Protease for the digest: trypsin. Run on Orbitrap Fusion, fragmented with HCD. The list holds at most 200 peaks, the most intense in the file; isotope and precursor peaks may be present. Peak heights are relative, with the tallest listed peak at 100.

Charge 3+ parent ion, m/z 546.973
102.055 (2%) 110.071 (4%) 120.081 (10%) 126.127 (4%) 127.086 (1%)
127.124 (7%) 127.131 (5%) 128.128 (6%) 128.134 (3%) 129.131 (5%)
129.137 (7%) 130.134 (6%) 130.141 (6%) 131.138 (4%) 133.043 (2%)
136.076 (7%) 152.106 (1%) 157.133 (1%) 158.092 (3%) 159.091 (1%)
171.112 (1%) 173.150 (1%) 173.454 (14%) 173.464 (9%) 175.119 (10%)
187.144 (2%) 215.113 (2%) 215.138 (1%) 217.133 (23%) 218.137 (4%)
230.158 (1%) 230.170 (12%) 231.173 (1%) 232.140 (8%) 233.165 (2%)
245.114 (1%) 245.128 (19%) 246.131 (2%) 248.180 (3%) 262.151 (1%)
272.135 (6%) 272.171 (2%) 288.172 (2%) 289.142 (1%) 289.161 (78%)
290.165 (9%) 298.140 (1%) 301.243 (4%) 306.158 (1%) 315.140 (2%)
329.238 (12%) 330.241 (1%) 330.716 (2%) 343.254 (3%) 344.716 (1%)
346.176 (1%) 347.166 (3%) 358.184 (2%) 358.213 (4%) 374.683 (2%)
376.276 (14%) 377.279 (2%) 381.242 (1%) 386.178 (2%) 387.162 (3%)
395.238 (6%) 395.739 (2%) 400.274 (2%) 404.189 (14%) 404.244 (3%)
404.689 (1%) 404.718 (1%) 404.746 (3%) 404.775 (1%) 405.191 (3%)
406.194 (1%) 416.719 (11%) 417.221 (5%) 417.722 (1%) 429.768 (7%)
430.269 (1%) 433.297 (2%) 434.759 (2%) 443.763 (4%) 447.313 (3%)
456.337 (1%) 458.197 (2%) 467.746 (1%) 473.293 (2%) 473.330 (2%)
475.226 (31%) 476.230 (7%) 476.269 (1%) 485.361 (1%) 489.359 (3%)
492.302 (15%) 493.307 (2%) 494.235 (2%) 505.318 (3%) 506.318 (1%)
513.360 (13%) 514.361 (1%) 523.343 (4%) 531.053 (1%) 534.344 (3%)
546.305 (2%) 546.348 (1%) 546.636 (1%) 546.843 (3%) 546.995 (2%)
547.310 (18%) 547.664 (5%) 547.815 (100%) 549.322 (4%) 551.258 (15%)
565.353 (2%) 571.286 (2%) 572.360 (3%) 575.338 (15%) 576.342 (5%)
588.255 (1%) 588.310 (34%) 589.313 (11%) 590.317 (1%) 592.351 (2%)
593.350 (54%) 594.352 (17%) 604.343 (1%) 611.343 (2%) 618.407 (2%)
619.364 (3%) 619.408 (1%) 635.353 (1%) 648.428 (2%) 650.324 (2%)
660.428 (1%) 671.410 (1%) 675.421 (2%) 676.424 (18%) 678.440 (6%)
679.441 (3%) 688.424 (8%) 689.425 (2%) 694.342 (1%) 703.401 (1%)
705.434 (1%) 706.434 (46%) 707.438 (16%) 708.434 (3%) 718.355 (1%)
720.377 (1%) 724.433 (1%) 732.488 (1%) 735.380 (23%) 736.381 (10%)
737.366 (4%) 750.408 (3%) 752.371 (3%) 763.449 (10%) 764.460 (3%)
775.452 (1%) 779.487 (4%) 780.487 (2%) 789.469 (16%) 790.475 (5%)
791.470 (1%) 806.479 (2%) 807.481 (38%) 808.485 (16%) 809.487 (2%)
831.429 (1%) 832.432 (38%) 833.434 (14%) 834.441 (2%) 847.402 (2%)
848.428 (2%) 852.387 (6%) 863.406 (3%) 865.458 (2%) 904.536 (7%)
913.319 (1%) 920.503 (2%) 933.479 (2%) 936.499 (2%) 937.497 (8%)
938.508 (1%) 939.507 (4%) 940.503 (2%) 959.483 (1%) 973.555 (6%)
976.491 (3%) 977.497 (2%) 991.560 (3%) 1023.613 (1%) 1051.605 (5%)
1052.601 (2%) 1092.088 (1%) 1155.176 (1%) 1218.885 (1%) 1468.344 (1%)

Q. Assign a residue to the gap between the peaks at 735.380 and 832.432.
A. gap=97.052; residue=proline (P); residue mass=97.053

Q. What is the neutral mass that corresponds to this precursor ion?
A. Neutral mass: 1637.897 Da; formula: (m/z − 1.00728) × 3.

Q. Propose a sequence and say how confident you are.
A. [TMT6plex]-VYTLTPFLAN[Deamidated]NR
ID confidence: 0.99

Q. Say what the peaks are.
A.
y1	175.119
y2	289.161
y3	404.189
y4	475.226
y5	588.310
y6	735.380
y7	832.432
y7(2+)	416.719
y8	933.479
b1	329.238
b2	492.302
b3	593.350
b4	706.434
b5	807.481
b6	904.536
b7	1051.605
y1-17	158.092
y2-17	272.135
y3-18	386.178
y3-17	387.162
y4-17	458.197
y5-17	571.286
y6-17	718.355
b3-18	575.338
b4-18	688.424
b5-18	789.469
a1	301.243
a3	565.353
a4	678.440
a5	779.487
a7	1023.613
internal TL-28	187.144
internal TL	215.138
internal PF-28	217.133
internal PF	245.128
internal TPF	346.176
internal PFL	358.213
imm F	120.081
imm Y	136.076
intact tag	230.170
tag reporter	126.127
tag reporter	127.124
tag reporter	127.131
tag reporter	128.128
tag reporter	128.134
tag reporter	129.131
tag reporter	129.137
tag reporter	130.134
tag reporter	130.141
tag reporter	131.138
internal PF-28 M+1	218.137
intact tag M+1	231.173
internal PF M+1	246.131
y2 M+1	290.165
b1 M+1	330.241
y7(2+) M+1	417.221
y7(2+) M+2	417.722
y4 M+1	476.230
b2 M+1	493.307
b3-18 M+1	576.342
y5 M+1	589.313
y5 M+2	590.317
b3 M+1	594.352
a4 M+1	679.441
b4-18 M+1	689.425
b4 M+1	707.438
y6 M+1	736.381
a5 M+1	780.487
b5-18 M+1	790.475
b5 M+1	808.485
b5 M+2	809.487
y7 M+1	833.434
y7 M+2	834.441
b7 M+1	1052.601

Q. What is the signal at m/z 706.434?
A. Identity of m/z 706.434: b4 - the first 4 residues (VYTL), charge 1+.

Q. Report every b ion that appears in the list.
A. b1, b2, b3, b4, b5, b6 and b7.

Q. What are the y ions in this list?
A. y1, y2, y3, y4, y5, y6, y7 and y8.